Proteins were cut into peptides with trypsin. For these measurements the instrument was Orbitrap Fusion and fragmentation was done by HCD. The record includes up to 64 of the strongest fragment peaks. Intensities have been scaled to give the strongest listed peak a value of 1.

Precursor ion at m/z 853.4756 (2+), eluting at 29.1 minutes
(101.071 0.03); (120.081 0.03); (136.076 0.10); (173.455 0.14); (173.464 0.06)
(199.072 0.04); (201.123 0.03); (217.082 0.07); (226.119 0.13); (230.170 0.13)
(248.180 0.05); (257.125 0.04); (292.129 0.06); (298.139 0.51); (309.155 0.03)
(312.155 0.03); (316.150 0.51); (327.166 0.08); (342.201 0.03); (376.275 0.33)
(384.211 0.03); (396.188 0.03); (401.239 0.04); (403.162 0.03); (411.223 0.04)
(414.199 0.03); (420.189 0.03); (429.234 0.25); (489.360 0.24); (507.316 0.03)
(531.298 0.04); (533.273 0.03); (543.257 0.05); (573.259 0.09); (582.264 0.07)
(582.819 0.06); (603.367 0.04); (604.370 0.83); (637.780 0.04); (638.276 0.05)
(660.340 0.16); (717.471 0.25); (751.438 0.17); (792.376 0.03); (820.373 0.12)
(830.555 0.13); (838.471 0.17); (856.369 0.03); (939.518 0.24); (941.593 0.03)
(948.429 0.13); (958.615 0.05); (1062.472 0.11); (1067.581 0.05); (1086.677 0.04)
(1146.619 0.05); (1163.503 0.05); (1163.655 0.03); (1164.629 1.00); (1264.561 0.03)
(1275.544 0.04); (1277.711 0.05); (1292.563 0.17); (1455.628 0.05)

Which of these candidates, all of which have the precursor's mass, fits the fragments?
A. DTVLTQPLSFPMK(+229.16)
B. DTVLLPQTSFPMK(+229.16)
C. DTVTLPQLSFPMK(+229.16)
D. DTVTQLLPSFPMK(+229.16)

Answer: B

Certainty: very strong
Explained peaks: 376.275 is y1 | 507.316 is y2 | 604.370 is y3 | 751.438 is y4 | 838.471 is y5 | 939.518 is y6 | 1067.581 is y7 | 1164.629 is y8 | 582.819 is y8^2 | 1277.711 is y9 | 217.082 is b2 | 316.150 is b3 | 429.234 is b4 | 1146.619 is y8-H2O | 199.072 is b2-H2O | 298.139 is b3-H2O | 411.223 is b4-H2O | 401.239 is a4 | 201.123 is int TV | 226.119 is int PQ | 309.155 is int PQT-H2O | 327.166 is int PQT | 414.199 is int PQTS | 101.071 is imm Q | 120.081 is imm F | 230.170 is whole tag